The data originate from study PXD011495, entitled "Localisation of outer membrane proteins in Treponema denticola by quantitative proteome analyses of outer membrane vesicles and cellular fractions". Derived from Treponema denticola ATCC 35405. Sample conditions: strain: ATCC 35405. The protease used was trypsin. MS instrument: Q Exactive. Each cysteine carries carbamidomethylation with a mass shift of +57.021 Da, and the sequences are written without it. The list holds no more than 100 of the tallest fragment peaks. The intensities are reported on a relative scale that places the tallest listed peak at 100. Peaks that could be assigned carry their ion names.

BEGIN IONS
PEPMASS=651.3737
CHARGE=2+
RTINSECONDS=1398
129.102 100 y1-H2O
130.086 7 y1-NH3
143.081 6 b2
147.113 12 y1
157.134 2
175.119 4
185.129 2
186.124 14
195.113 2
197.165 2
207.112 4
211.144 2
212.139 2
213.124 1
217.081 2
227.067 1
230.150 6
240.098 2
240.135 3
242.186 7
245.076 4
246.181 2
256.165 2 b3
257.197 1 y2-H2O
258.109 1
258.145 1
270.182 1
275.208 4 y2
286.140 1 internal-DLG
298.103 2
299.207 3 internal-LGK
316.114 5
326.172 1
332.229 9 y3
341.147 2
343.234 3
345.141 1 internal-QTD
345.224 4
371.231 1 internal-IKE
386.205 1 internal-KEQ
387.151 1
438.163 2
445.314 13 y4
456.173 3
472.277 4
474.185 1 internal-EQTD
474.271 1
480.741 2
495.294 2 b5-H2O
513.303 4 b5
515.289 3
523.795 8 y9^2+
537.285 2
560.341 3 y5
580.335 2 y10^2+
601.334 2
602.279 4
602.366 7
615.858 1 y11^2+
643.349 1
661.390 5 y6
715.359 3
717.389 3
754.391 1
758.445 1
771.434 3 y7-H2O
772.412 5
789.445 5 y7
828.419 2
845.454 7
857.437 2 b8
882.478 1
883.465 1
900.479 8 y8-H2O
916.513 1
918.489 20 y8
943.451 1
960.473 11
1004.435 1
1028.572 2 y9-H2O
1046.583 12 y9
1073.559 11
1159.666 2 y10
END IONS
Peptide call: AAIKEQTDLGKK, firm, 99%
Modified residues: none | Elemental formula: C56H100N16O19 | Calculated monoisotopic mass: 1300.7351 Da | Mass error: -1.7 ppm | Bonds covered: 11 of 11 | Protein: Adenylate kinase (adk, Q73NP0) | Organism: Treponema denticola | Measured neutral mass: 1300.733 Da | Order not shown by the fragments: none